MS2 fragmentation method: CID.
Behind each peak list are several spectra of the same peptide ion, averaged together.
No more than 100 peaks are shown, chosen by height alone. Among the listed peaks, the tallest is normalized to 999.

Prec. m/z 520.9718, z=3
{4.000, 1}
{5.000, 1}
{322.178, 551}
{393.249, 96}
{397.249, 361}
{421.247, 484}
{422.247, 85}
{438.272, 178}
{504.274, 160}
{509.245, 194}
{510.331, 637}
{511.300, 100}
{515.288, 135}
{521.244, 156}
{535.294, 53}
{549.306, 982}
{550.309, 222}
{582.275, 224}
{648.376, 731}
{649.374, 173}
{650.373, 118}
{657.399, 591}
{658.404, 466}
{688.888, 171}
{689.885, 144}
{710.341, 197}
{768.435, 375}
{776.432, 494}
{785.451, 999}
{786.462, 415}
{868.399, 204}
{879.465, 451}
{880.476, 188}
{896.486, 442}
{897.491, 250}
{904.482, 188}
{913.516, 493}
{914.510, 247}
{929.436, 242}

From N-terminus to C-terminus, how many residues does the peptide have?
13 residues in total.

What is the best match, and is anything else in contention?
#1 ALHVQVQQFLHLK (almost certain)

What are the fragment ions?
322.178 [b3] | 393.249 [a4] | 397.249 [y3] | 421.247 [b4] | 422.247 [b4 M+1] | 510.331 [y4] | 511.300 [int. FLHL] | 515.288 [prec-17^3+] | 549.306 [b5] | 550.309 [b5 M+1] | 648.376 [b6] | 649.374 [b6 M+1] | 650.373 [b6 M+2] | 657.399 [y5] | 658.404 [y5 M+1] | 688.888 [y11^2+] | 768.435 [y6-17] | 776.432 [b7] | 785.451 [y6] | 786.462 [y6 M+1] | 896.486 [y7-17] | 897.491 [y7-17 M+1] | 904.482 [b8] | 913.516 [y7] | 914.510 [y7 M+1]

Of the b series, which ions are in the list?
b3, b4, b5, b6, b7 and b8.